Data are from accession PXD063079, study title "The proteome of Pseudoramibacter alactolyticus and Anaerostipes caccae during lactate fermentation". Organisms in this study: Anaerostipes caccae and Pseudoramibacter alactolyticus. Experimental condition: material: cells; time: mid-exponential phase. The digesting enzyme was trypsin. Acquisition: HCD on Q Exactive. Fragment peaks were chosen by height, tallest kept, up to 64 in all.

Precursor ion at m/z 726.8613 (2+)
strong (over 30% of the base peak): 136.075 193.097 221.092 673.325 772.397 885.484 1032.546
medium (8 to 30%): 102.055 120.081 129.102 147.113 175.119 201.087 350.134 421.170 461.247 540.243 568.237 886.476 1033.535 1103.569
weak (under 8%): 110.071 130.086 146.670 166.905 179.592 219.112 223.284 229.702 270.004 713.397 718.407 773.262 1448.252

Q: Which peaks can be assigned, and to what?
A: 102.055 is imm. E, 120.081 is imm. F, 136.075 is imm. Y, 175.119 is y1, 193.097 is a2, 201.087 is internal-EA, 219.112 is internal-AF, 221.092 is b2, 350.134 is b3, 421.170 is b4, 461.247 is y5, 540.243 is a5, 568.237 is b5, 673.325 is y7, 772.397 is y8, 885.484 is y9, 1032.546 is y10

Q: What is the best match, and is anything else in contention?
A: GYEAFIVPDATGGR
Certainty: 99%